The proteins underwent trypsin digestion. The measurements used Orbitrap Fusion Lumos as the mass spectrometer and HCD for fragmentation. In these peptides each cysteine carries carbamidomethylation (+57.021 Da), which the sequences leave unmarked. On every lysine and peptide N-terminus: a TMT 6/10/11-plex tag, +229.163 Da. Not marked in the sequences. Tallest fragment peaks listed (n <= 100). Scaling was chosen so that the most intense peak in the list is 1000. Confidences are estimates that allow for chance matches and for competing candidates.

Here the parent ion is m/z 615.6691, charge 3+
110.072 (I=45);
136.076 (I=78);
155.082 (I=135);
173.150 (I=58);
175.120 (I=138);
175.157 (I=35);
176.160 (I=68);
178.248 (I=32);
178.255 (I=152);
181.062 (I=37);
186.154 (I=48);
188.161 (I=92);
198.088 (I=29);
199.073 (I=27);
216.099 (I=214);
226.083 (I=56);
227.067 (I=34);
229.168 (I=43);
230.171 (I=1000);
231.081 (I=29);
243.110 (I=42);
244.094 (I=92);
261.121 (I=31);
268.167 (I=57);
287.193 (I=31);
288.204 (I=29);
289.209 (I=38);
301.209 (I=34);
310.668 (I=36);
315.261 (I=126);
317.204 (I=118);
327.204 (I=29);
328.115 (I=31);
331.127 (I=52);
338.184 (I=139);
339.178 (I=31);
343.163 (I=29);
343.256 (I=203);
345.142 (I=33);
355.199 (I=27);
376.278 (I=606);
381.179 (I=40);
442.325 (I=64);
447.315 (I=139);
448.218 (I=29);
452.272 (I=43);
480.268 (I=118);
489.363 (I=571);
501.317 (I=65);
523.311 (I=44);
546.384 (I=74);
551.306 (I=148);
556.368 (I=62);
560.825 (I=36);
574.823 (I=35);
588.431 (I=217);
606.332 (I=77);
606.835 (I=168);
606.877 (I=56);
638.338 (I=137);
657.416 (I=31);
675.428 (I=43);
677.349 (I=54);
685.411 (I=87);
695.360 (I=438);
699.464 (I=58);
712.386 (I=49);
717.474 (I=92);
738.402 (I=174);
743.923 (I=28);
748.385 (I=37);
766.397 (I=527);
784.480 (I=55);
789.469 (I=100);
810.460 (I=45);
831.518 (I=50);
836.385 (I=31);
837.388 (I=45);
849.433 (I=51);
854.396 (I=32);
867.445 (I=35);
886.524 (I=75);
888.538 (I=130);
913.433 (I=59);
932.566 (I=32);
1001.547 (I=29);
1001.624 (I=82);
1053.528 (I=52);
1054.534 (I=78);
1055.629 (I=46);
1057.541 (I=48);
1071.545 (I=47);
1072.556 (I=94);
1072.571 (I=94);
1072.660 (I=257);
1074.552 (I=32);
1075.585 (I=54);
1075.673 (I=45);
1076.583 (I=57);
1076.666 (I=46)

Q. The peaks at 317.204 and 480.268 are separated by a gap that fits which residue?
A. Peak-to-peak difference 163.064; matches tyrosine (Y), residue mass 163.063.

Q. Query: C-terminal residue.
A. Lysine, written K.

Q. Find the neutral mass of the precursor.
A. From (m/z − 1.00728) × 3 we get 1843.985 Da.

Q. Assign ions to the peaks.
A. 136.076 imm. Y, 198.088 int. ASG-H2O, 216.099 int. ASG, 230.171 tag ion, 289.209 a(1), 317.204 b(1), 343.163 int. NEV, 345.142 int. TNE, 376.278 y(1), 452.272 a(2), 480.268 b(2), 489.363 y(2), 523.311 a(3), 551.306 b(3), 588.431 y(3), 638.338 b(4), 677.349 b(5)-H2O, 695.360 b(5), 699.464 y(4)-H2O, 717.474 y(4), 738.402 a(6), 748.385 b(6)-H2O, 766.397 b(6), 831.518 y(5), 849.433 b(7)-CH4SO, 913.433 b(7), 932.566 y(6)

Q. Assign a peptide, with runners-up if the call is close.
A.
  SYASGAM[Oxidation]TNEVLK, probability 0.99

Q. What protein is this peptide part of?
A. ABC transporter related (Dhaf_1693, B8FPS5), residues 11 to 23.

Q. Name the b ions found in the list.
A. b1, b2, b3, b4, b5, b6 and b7.

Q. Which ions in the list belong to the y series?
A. y1, y2, y3, y4, y5 and y6.